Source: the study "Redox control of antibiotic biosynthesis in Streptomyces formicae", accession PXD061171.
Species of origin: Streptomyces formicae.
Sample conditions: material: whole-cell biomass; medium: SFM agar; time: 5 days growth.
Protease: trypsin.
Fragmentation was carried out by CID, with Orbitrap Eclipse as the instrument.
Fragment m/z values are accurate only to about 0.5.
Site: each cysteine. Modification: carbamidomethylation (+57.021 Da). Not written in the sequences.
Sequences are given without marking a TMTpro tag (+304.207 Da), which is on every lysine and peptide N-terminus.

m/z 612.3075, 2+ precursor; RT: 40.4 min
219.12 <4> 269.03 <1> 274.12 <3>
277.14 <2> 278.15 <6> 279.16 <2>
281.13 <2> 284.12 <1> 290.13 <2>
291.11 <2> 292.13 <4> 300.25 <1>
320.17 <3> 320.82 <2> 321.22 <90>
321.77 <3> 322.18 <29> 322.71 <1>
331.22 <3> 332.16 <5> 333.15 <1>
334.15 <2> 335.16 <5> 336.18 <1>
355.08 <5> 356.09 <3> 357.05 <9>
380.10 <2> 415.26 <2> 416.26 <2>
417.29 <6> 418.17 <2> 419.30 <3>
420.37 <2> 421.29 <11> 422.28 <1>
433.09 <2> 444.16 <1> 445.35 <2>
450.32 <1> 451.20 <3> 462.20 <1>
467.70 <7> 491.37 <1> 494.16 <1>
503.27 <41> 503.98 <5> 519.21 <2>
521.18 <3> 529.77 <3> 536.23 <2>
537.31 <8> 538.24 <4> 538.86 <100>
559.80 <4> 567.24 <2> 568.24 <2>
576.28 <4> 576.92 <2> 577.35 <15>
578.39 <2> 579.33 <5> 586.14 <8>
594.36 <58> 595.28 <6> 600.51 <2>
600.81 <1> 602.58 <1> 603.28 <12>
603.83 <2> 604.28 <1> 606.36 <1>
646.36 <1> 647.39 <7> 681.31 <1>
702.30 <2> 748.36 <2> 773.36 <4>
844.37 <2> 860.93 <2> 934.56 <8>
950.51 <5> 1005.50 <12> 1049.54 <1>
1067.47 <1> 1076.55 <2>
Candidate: NVETGEAAE
Confidence: moderate
Also possible: none in contention
Measured neutral mass: 1222.600 Da
Peak labels:
y2 219.12
y3 290.13
y6 577.35
y6 isotope 578.39
precursor-H2O++ 603.28
b3 647.39
b4 748.36
b6 934.56
b7 1005.50